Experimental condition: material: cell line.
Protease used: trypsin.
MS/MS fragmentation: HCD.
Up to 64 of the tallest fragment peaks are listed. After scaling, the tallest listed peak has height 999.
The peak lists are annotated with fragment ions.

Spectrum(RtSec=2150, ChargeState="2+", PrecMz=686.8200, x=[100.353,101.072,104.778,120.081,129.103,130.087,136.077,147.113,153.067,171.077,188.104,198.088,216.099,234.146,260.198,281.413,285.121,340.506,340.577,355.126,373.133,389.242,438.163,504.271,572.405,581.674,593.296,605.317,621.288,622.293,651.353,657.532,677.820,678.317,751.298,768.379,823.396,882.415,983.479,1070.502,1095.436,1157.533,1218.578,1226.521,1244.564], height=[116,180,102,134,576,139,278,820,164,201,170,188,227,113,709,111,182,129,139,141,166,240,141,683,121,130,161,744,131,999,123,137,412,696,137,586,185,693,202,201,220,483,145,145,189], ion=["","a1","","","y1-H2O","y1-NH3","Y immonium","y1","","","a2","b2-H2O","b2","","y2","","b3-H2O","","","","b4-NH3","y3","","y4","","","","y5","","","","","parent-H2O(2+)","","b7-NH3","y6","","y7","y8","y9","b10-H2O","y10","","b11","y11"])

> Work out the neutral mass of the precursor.
(m/z − 1.00728) × 2 = 1371.625 Da.

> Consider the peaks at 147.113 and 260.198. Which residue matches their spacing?
A difference of 113.085 is observed; it matches leucine or isoleucine (L/I), residue mass 113.084.

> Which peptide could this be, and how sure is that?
{"QSSSTNYTN(deam)ELK": "very high, 99%"}

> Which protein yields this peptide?
LIM domain and actin-binding protein 1 (LIMA1, Q9UHB6), residues 281 to 292.